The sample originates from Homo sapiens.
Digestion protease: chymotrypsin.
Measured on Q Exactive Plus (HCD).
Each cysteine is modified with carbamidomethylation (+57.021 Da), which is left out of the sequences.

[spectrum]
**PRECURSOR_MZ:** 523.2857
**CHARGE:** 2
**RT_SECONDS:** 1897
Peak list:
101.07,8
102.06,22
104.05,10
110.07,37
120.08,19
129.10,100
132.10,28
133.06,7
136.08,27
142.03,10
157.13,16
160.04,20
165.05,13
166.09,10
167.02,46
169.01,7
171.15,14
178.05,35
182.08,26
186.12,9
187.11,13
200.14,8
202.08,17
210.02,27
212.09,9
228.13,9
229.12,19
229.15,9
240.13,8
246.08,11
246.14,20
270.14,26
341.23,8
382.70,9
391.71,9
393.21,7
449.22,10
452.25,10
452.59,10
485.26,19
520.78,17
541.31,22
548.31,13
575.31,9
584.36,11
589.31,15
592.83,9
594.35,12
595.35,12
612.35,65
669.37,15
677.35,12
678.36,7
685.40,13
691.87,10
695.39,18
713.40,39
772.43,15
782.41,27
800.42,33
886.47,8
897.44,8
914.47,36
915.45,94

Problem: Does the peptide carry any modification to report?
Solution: No, none.

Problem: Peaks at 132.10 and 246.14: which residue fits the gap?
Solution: A difference of 114.04 is observed; it matches asparagine (N), residue mass 114.04.

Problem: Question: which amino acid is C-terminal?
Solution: L/I (leucine or isoleucine).

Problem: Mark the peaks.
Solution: y1+ +L (132.10), y2+ +N (246.14), b3+ +AIR (341.23), b5+ +EA (541.31), b6+ +A (612.35), b7+ +T (713.40), b8+ +S (800.42), b9+ +N (914.47), y2-H2O+ (228.13), y2-NH3+ (229.12), b7-H2O+ (695.39), b8-H2O+ (782.41), b8-H2O++ (391.71), b9-NH3+ (897.44), b9-NH3++ (449.22), a2+ (157.13), a7+ (685.40), a8+ (772.43), a9+ (886.47), imm. E (102.06)

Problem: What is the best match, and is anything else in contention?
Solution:
1. AIREAATSNL, probability 99%

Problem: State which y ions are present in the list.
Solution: y1 and y2.